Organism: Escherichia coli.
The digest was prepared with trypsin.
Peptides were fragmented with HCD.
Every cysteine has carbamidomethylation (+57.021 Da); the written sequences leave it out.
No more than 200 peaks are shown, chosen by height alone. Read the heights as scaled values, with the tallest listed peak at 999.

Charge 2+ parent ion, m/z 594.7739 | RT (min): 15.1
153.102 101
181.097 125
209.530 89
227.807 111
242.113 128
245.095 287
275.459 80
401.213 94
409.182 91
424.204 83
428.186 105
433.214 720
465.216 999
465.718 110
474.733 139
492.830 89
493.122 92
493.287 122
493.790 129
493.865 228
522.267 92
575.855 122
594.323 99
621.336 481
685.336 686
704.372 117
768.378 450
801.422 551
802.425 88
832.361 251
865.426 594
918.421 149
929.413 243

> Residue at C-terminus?
Arginine, symbol R.

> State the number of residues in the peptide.
10 residues long.

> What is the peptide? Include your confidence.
{"ASTPM(ox)YLM(ox)SR": "99%"}

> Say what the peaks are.
242.113 is b3-H2O, 409.182 is y3, 433.214 is y7-CH4SO 2+, 465.216 is y7 2+, 465.718 is y7 2+ iso1, 522.267 is y4, 685.336 is y5, 832.361 is y6, 929.413 is y7

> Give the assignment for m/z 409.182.
What appears at m/z 409.182 is y3, namely the last 3 residues (MSR), charge 1+.

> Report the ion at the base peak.
Ion: y7 2+. m/z: 465.216. Corresponds to the last 7 residues (PMYLMSR), charge 2+.

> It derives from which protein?
Asparagine synthetase B [glutamine-hydrolyzing] (asnB, P22106), residues 326 to 335.